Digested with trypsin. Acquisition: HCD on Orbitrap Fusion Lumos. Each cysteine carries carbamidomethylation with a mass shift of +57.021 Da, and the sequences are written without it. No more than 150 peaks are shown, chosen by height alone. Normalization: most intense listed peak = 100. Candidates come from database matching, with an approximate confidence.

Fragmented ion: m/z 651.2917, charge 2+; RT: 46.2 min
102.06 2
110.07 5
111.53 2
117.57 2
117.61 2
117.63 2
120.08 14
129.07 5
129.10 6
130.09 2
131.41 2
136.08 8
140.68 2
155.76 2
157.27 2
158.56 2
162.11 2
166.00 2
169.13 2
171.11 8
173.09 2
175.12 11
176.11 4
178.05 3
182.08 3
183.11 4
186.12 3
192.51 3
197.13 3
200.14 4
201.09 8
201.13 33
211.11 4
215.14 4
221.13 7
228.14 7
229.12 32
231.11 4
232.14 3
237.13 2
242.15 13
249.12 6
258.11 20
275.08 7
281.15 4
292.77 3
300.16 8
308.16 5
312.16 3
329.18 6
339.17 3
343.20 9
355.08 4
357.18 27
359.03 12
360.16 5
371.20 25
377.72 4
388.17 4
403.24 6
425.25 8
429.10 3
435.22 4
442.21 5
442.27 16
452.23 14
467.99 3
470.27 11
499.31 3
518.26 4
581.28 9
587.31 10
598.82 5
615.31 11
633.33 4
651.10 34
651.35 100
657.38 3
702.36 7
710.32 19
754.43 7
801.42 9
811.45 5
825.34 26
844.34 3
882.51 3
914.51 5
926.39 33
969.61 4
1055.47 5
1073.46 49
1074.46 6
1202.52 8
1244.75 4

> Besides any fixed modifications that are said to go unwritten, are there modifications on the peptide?
No modifications to list.

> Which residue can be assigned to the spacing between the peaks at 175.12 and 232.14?
The distance between the peaks is 57.02, which fits the residue mass of glycine (G), 57.02.

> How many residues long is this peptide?
Number of residues: 11.

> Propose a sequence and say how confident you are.
VEFTDEEGYGR [99%]

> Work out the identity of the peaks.
175.12 y1 | 232.14 y2 | 452.23 y4 | 581.28 y5 | 710.32 y6 | 825.34 y7 | 926.39 y8 | 1073.46 y9 | 1202.52 y10 | 229.12 b2 | 1055.47 y9-H2O | 211.11 b2-H2O | 201.13 a2 | 102.06 immonium E | 120.08 immonium F | 136.08 immonium Y | 1074.46 y9 M+1

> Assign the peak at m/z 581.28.
mz=581.28; ion=y5; description=the last 5 residues (EGYGR), charge 1+

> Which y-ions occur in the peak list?
y1, y2, y4, y5, y6, y7, y8, y9 and y10.